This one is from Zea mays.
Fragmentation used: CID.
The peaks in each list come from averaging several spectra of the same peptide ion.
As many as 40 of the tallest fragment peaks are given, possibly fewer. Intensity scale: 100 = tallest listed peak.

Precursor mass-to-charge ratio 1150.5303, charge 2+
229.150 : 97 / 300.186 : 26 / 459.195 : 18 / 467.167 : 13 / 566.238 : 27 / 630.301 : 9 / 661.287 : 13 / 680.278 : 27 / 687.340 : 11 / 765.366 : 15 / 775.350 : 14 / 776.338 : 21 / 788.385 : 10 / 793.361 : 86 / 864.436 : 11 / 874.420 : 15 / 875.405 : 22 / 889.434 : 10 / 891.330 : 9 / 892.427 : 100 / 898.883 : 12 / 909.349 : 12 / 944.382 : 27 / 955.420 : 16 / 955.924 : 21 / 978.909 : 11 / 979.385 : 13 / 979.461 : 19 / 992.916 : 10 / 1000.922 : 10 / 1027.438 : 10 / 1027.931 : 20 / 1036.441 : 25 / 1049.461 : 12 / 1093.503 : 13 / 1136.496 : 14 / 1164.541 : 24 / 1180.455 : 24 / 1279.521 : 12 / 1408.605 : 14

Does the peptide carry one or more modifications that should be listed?
Yes. Present: carbamidomethylation on C13 and carbamidomethylation on C17.

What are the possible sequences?
YTSDVNIVSNASC(cam)TTNC(cam)LAPL 99%

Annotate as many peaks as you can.
y2 (229.15), y3 (300.19), y6 (687.34), y7 (788.39), y8 (889.43), y9 (1049.46), y10 (1136.50), y13 (1408.61), b4 (467.17), b5 (566.24), b6 (680.28), b7 (793.36), b8 (892.43), b9 (979.46), b10 (1093.50), b11 (1164.54), b7-H2O (775.35), b7-NH3 (776.34), b8-H2O (874.42), b8-NH3 (875.41), a7 (765.37), a8 (864.44), int NC(cam)LA (459.20)

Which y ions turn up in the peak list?
y2, y3, y6, y7, y8, y9, y10 and y13.

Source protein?
Glyceraldehyde-3-phosphate dehydrogenase 1, cytosolic (GAPC1, P08735), residues 142 to 162; it is shared, with other genes numbering 1.

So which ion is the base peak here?
Ion b8 is the peak at m/z 892.427: the first 8 residues (YTSDVNIV), charge 1+.